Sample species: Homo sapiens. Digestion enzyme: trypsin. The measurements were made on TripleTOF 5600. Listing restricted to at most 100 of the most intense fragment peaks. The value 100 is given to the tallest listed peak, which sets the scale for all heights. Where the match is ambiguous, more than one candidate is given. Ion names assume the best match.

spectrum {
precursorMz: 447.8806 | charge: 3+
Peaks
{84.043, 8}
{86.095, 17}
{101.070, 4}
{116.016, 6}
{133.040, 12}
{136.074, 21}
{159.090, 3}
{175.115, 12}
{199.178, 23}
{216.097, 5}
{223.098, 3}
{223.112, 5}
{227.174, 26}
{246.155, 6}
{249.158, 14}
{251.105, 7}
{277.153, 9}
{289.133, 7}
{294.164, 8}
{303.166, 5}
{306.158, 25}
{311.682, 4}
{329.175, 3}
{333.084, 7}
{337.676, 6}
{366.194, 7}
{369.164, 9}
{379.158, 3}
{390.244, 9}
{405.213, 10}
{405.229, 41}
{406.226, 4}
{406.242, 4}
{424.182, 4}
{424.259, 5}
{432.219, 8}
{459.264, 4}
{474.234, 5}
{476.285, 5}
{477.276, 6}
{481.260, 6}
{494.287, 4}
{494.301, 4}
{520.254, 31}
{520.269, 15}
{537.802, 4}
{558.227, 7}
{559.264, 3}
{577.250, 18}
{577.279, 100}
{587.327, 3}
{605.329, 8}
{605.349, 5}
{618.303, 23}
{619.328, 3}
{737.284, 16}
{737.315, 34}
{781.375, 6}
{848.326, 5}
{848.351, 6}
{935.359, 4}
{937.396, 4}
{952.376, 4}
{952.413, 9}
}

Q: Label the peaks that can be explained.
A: y2 at 306.158; y3 at 405.229; y4 at 520.254; y5 at 577.279; y6 at 737.315; y6++ at 369.164; y8 at 952.413; y9++ at 558.227; b2 at 227.174; b3 at 390.244; b4 at 477.276; b5 at 605.329; b8 at 937.396; y2-NH3 at 289.133; y5-H2O at 559.264; y7-NH3 at 848.351; y7-H2O++ at 424.182; y8-NH3 at 935.359; b4-H2O at 459.264; b5-H2O at 587.327; a2 at 199.178; internal-SQ at 216.097; internal-LY-CO at 249.158; internal-YS at 251.105; internal-LY at 277.153; internal-C[Carbamidomethyl]GD at 333.084; imm. Q-NH3 at 84.043; imm. L/I at 86.095; imm. Q at 101.070; imm. Y at 136.074

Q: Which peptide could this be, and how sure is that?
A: ILYSQC[Carbamidomethyl]GDVMR - very strong, 99%

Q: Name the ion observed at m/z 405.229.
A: The ion observed at m/z 405.229 is y3. It represents the last 3 residues (VMR), charge 1+.

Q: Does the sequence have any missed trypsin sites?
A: Missed cleavages: none.